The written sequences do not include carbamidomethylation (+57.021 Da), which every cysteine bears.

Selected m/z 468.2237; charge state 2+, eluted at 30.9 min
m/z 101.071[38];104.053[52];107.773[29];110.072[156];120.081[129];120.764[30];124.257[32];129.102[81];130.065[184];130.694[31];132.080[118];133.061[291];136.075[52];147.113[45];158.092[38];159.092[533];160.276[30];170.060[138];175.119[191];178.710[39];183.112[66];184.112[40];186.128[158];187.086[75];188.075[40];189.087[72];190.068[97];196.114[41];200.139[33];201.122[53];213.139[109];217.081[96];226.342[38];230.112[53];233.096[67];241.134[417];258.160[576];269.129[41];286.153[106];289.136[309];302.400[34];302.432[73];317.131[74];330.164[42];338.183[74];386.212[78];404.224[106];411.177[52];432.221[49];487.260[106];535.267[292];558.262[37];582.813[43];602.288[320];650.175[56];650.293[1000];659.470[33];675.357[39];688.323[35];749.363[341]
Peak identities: 175.119 is y1 | 404.224 is y4 | 535.267 is y5 | 650.293 is y6 | 749.363 is y7 | 286.153 is b2 | 158.092 is y1-NH3 | 386.212 is y4-H2O | 317.131 is y6-NH3++ | 258.160 is a2 | 230.112 is internal TGA | 233.096 is internal MT | 104.053 is imm(M) | 159.092 is imm(W)
Putative peptide: WVDMTGAR (firm)
PTMs: none | Theoretical neutral mass: 934.4331 Da | Mass error: -0.3 ppm | Bonds covered: 5 of 7 | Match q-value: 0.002 | From protein: Tetranectin (CLEC3B, P05452) | Location: 144-151 | Taxon: Homo sapiens | Cleavage: one end was not made by the enzyme | Order taken from the database: T5-A7

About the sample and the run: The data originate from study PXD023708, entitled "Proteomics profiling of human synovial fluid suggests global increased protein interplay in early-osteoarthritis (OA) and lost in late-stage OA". The sample comes from Homo sapiens. The sample: material: synovial fluid; clinical group: knee osteoarthritis. Protein digestion was performed with trypsin. Fragmentation was carried out by HCD, with Q Exactive HF-X as the instrument.